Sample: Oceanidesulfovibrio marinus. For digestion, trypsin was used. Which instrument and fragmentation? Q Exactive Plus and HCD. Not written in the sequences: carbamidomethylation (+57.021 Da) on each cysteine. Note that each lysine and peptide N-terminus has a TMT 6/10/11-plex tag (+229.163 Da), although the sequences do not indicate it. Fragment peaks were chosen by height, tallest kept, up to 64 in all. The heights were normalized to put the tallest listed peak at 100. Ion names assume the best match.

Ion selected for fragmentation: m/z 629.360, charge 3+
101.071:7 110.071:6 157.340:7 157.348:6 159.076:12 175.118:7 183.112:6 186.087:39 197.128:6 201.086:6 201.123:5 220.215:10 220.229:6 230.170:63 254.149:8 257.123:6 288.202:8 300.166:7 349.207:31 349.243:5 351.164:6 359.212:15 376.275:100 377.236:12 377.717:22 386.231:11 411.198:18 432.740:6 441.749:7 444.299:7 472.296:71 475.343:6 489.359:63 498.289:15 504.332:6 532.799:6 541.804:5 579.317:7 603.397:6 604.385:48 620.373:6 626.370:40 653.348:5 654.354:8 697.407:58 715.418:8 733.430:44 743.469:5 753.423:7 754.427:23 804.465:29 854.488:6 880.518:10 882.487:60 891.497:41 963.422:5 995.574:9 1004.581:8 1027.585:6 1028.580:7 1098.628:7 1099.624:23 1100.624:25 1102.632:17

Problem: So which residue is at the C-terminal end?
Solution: K = lysine.

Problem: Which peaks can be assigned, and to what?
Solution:
- y1, 376.275
- y2, 489.359
- y3, 604.385
- y4, 733.430
- y5, 804.465
- y6, 891.497
- y7, 1004.581
- b1, 359.212
- b2, 472.296
- b4, 626.370
- b5, 697.407
- b6, 754.427
- b7, 882.487
- b8, 995.574
- y4-H2O, 715.418
- a2, 444.299
- a7, 854.488
- internal SA, 159.076
- internal LS-H2O, 183.112
- internal GQ, 186.087
- internal AE, 201.086
- internal LS, 201.123
- internal AGQ, 257.123
- internal PGAGQ, 411.198
- imm Q, 101.071
- whole tag, 230.170

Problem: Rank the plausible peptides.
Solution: EIPGAGQLSAEDLK, probability 99%

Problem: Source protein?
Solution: DUF4242 domain-containing protein (DQK91_01480, A0A6P1ZKZ9), residues 9 to 22.

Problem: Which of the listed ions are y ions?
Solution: y1, y2, y3, y4, y5, y6 and y7.

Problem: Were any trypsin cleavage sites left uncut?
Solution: Missed sites: 0.